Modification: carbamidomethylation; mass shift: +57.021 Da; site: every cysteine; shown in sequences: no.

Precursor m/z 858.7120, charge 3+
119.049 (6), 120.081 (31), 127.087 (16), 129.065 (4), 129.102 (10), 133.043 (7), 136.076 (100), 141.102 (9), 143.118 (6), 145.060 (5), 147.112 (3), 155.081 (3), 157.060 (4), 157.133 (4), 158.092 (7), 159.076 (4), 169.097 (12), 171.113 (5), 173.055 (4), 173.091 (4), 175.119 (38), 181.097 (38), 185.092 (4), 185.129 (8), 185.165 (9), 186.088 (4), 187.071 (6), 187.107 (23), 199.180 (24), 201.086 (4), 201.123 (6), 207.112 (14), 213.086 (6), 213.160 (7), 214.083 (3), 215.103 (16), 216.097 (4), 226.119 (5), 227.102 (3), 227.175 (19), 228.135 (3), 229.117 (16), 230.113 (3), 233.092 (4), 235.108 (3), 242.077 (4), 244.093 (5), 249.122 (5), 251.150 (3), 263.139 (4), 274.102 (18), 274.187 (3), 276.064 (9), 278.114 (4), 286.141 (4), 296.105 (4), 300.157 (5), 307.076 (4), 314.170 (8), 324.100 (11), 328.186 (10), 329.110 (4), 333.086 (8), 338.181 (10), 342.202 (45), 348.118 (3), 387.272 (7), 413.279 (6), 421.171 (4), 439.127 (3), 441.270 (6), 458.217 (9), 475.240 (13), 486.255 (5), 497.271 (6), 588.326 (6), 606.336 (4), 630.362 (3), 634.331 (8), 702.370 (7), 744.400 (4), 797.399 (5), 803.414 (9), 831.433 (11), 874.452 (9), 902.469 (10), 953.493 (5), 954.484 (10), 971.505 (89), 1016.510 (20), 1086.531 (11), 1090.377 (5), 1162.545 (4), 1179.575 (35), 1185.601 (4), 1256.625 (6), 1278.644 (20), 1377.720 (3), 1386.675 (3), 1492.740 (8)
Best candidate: YCDGSSFTGDVEAVDPATNLHYR
How sure: 0.99
Other contenders: none found
Chemical formula: C110H160N30O40S | Monoisotopic mass: 2573.1129 Da | Precursor error: +0.5 ppm | Explained intensity: 43% | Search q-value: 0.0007 | Order not fixed by the main ion series: Y1-C2, G4-D10, V11-E12
Peaks accounted for:
136.076: Imm-Y
971.505: y8
175.119: y1
120.081: Imm-F
274.102: internal-TGD
475.240: y3
1086.531: y9
324.100: b2
954.484: y8-NH3
338.181: y2
874.452: y7
803.414: y6
458.217: y3-NH3
333.086: internal-CDG
634.331: internal-PATNLH
158.092: y1-NH3
702.370: y5
133.043: Imm-C(cam)
588.326: y4
497.271: internal-PATNL
1256.625: y11
300.157: internal-VEA
1090.377: b10
486.255: y8++
953.493: y8-H2O
296.105: a2
1185.601: y10
286.141: internal-AVD
421.171: internal-FTGD
439.127: b3

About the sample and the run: Proteins were proteolysed with trypsin. Fragmentation | HCD.